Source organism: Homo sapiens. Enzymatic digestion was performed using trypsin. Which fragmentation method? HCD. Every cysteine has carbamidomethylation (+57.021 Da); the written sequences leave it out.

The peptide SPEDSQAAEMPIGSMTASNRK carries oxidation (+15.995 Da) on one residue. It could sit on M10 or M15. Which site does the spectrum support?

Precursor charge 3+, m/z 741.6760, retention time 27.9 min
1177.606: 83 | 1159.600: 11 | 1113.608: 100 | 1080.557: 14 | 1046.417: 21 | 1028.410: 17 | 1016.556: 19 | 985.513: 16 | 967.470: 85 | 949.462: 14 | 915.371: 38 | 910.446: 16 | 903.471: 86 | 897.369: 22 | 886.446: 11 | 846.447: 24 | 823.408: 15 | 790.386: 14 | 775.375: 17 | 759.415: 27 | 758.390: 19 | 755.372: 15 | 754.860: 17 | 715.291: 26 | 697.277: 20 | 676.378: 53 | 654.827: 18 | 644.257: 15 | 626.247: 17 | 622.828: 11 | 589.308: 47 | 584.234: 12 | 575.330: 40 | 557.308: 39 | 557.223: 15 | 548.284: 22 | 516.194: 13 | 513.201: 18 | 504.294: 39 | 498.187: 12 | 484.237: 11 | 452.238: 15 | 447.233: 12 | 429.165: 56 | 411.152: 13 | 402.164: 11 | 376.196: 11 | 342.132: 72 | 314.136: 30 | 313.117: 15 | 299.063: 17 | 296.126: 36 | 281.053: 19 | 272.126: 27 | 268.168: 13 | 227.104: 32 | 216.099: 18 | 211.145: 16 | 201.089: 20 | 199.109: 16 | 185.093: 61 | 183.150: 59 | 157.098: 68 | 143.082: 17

ion(s): y11^2 at 589.308, y9 at 967.470 and y11 at 1177.606 | fits: M15 | does not fit: M10. Position of the modification: M15. Written out: SPEDSQAAEMPIGSM[+15.9949]TASNRK.

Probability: 98%
Peak identities:
143.08: internal AA
157.10: a2
183.15: internal PI-CO
185.09: b2
199.11: internal PE-CO
201.09: internal AE
211.15: internal PI
216.10: internal SQ
227.10: internal PE
268.17: internal PIG
272.13: internal AAE
296.13: b3-H2O
314.14: b3
342.13: internal PED
402.16: internal DSQA
411.15: b4-H2O
429.17: b4
452.24: y9-CH4SO^2
484.24: y9^2
498.19: b5-H2O
504.29: y4
516.19: b5
557.22: internal PEDSQ
557.31: y11-CH4SO^2
575.33: y5
589.31: y11^2
622.83: y12-CH4SO^2
626.25: b6-H2O
644.26: b6
654.83: y12^2
676.38: y6
697.28: b7-H2O
715.29: b7
754.86: y14^2
758.39: y15-CH4SO^2
759.42: y7-CH4SO
790.39: y15^2
823.41: y7
846.45: y8-CH4SO
897.37: b9-H2O
903.47: y9-CH4SO
910.45: y8
915.37: b9
949.46: y9-H2O
967.47: y9
1016.56: y10-CH4SO
1028.41: b10-H2O
1046.42: b10
1080.56: y10
1113.61: y11-CH4SO
1159.60: y11-H2O
1177.61: y11